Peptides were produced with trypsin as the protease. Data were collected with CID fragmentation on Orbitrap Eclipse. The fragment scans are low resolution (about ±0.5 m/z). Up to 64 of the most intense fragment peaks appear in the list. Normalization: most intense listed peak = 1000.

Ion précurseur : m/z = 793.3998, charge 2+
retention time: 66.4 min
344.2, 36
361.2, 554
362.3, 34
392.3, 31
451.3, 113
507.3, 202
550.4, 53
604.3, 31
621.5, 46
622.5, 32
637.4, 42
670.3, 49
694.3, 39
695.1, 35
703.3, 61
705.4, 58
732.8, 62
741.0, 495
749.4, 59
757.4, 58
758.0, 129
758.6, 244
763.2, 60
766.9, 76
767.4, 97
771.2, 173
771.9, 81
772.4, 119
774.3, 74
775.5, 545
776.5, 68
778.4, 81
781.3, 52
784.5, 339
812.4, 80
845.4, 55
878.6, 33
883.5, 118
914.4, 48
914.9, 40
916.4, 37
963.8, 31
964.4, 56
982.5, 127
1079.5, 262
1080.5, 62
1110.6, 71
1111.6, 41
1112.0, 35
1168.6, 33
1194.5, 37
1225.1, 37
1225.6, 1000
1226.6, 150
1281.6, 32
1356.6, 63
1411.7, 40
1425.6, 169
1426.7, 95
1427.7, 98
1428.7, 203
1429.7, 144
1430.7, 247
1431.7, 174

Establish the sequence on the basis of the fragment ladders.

Precursor neutral mass is 1584.785 Da (m/z 793.3998, charge state 2+).

y ladder from the C-terminus, baseline water + proton = 19.018:
y2 361.2: +342.2 = a gap consistent with R + W
y4 604.3: +243.1 = a gap consistent with D + Q, or E + N, or G + W, or R + S
y5 703.3: +99.0 = V
y6 774.3: +71.0 = A
y7 845.4: +71.1 = A
y8 916.4: +71.0 = A
y9 1079.5: +163.1 = Y
y10 1194.5: +115.0 = D
From the last y ion up to MH+: 391.3 = S with the terminal +304.21

Take a proton (1.007) as the start and read the b series from the N-terminus:
b1 392.3: +391.3 = S with the terminal +304.21
b2 507.3: +115.0 = D
b3 670.3: +163.0 = Y
b5 812.4: +142.1 = tentatively A + A
b6 883.5: +71.1 = A
b7 982.5: +99.0 = V
b8 1110.6: +128.1 = Q
b9 1225.6: +115.0 = D
b10 1411.7: +186.1 = W
Taking water and the last b ion from MH+ leaves 156.1 = R

The spectrum is assigned to (tmtpro)-SDYAAAVQDWR, calculated mass 1584.786 Da.

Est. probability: 0.99
What each peak is: {"1225.6": "b9", "361.2": "y2", "784.5": "precursor-H2O²⁺", "1079.5": "y9", "507.3": "b2", "1226.6": "b9 isotope", "982.5": "b7", "883.5": "b6", "812.4": "b5", "774.3": "y6", "1110.6": "b8", "1080.5": "y9 isotope", "703.3": "y5", "757.4": "y6-NH3", "964.4": "b7-H2O", "845.4": "y7", "670.3": "b3", "1111.6": "b8 isotope", "1411.7": "b10", "916.4": "y8", "1194.5": "y10", "344.2": "y2-NH3", "362.3": "y2 isotope", "604.3": "y4", "392.3": "b1"}